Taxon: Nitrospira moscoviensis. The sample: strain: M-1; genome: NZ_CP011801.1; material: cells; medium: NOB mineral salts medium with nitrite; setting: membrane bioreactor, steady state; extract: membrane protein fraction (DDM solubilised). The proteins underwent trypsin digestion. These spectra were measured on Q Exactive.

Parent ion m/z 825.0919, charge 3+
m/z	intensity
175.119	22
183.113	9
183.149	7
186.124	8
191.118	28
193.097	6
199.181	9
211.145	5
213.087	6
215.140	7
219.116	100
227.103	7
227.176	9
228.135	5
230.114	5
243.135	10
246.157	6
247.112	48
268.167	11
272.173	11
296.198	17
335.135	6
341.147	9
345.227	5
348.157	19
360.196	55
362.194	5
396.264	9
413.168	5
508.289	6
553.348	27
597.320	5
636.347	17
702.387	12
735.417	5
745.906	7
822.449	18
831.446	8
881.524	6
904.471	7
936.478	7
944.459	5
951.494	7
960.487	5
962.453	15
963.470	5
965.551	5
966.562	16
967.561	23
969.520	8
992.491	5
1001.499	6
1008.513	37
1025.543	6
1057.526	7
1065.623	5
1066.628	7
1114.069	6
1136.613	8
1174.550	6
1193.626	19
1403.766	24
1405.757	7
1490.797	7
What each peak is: 175.119 y1+ | 246.157 y2+ | 345.227 y3+ | 508.289 y4+ | 636.347 y6+ | 735.417 y7+ | 822.449 y8+ | 951.494 y9+ | 1008.513 y10+ | 1136.613 y11+ | 1193.626 y12+ | 597.320 y12++ | 1403.766 y14+ | 702.387 y14++ | 1490.797 y15+ | 745.906 y15++ | 936.478 y18++ | 1057.526 y20++ | 1114.069 y21++ | 247.112 b2+ | 360.196 b3+ | 904.471 y18-CH4SO++ | 183.113 b2-CH4SO+ | 296.198 b3-CH4SO+ | 219.116 a2+ | 183.149 internal PL-CO | 186.124 internal GK | 199.181 internal LL-CO | 211.145 internal PL | 215.140 internal LE-CO | 227.176 internal LL | 228.135 internal VGA | 243.135 internal LE | 268.167 internal PLG | 396.264 internal PLGK
Candidates: {"M[+15.9949]VLLEFSM[+15.9949]SPLGKGESVGAYVAR": "99%"}
Mods: oxidation on M1 and oxidation on M8; Molecular formula: C109H177N27O34S2; Monoisotopic mass: 2472.2393 Da; Precursor error: +5.9 ppm; Explained intensity: 67%; Backbone bonds with an ion: 16 of 22; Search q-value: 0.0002; Protein: Thiamine-binding protein domain-containing protein (NITMOv2_1746, A0A0K2GB19); Organism: Nitrospira moscoviensis; Measured neutral mass: 2472.254 Da; Order not shown by the fragments: M1-V2, L4-E5, F6-M8, P10-L11, G18-A19